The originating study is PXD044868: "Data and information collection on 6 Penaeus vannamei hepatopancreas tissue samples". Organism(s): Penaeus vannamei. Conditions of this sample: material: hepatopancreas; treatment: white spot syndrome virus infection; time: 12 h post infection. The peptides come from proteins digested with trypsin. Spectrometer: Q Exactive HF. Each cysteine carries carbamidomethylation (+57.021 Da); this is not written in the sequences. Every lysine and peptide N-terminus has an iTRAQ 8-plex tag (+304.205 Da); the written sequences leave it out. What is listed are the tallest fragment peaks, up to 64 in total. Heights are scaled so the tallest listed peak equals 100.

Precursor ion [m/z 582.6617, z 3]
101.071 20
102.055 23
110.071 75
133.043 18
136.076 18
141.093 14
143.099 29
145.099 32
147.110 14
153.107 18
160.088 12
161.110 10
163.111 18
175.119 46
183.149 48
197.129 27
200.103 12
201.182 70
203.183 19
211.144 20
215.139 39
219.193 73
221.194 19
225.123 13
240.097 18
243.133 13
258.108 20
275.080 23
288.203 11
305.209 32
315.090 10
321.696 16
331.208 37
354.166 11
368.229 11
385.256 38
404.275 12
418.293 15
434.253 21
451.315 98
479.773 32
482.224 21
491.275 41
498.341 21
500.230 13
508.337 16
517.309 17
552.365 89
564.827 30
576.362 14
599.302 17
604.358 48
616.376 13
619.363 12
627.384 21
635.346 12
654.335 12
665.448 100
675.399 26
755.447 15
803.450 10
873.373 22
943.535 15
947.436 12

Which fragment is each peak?
604.36,b3
175.12,y1
491.28,b2
385.26,y3
675.40,b4
102.06,Imm-E
498.34,y4
627.38,y5
434.25,b1
101.07,Imm-Q
755.45,y6
943.54,y8
576.36,a3
368.23,y3-NH3
288.20,y2
803.45,b5

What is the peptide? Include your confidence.
EGIAQSTQEIPIR
ID confidence: near certain

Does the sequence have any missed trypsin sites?
Zero missed sites.

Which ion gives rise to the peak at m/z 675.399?
m/z 675.399, ion b4, the first 4 residues (EGIA), charge 1+.

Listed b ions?
b1, b2, b3, b4 and b5.